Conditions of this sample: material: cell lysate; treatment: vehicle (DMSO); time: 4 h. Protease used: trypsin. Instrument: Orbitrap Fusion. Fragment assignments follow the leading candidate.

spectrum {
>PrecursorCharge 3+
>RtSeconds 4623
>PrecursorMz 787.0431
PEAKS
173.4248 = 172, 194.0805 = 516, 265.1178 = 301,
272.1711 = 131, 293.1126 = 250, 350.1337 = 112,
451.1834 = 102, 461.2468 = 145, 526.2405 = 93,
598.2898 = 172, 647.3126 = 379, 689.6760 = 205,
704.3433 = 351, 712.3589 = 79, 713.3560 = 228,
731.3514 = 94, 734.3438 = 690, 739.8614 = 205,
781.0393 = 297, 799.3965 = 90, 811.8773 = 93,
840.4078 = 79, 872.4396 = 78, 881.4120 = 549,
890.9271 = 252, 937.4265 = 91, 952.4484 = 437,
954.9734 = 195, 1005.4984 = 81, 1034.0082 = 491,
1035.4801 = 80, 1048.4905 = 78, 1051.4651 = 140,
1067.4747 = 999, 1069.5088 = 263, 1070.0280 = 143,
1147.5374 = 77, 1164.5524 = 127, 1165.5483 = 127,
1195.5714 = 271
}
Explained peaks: no ion series assigned
Matches: none found
Measured neutral mass: 2358.107 Da